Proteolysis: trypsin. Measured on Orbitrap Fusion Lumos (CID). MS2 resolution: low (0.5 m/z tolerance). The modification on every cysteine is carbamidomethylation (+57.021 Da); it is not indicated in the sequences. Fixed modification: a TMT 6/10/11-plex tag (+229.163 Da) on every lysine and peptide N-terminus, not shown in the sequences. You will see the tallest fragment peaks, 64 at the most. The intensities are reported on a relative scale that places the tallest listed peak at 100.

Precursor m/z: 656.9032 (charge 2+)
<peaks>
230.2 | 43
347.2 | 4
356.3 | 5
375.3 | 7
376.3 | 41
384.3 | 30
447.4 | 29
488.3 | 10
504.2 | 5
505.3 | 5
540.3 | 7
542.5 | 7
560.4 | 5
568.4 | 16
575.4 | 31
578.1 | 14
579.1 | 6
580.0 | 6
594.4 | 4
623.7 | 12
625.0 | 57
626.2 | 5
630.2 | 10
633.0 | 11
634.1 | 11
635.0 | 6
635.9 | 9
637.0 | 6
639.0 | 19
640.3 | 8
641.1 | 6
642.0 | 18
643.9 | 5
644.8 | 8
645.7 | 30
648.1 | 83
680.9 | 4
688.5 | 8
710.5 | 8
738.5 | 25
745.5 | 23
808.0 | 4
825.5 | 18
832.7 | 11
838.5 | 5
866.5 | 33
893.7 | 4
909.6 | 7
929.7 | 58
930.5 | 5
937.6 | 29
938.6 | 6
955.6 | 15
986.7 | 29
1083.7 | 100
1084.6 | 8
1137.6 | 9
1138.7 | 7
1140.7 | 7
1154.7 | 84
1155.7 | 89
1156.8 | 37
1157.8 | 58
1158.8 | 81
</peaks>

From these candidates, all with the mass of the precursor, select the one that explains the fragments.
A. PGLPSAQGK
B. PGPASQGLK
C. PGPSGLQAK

Option C: PGPSGLQAK. Series b and y, matched ions: 6 for A, 7 for B and 14 for C.

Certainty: firm
Explained peaks:
376.3	y_1
447.4	y_2
575.4	y_3
688.5	y_4
745.5	y_5
832.7	y_6
929.7	y_7
986.7	y_8
384.3	b_2
568.4	b_4
738.5	b_6
866.5	b_7
937.6	b_8
356.3	a_2
540.3	a_4
710.5	a_6
838.5	a_7
909.6	a_8
648.1	parent-H2O 2+
930.5	y_7 13C
938.6	b_8 13C